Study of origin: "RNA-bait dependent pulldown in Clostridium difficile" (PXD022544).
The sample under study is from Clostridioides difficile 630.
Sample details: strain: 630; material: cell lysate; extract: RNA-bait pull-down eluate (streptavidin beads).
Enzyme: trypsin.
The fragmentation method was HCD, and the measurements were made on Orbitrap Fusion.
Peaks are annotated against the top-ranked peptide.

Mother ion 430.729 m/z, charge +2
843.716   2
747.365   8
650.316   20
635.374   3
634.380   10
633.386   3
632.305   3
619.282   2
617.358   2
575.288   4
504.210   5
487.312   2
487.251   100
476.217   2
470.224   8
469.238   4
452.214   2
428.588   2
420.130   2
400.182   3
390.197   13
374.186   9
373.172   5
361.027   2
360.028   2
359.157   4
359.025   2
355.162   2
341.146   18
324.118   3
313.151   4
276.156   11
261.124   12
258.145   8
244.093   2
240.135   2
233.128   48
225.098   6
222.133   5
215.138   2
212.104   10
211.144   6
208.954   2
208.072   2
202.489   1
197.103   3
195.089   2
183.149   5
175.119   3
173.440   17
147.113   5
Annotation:
m/z 147.113: y1+
m/z 276.156: y2+
m/z 390.197: y3+
m/z 487.251: y4+
m/z 650.316: y5+
m/z 747.365: y6+
m/z 374.186: y6++
m/z 211.144: b2+
m/z 258.145: y2-H2O+
m/z 373.172: y3-NH3+
m/z 469.238: y4-H2O+
m/z 470.224: y4-NH3+
m/z 632.305: y5-H2O+
m/z 183.149: a2+
m/z 212.104: internal PN
m/z 233.128: internal PY-CO
m/z 244.093: internal NE
m/z 261.124: internal PY
m/z 341.146: internal PNE
m/z 504.210: internal YPNE
Suggested sequence: IPYPNEK, probability 0.99
Formula: C40H61N9O12
Explained intensity: 74%
Backbone bonds with an ion: 6 of 6
Observed mass: 859.443 Da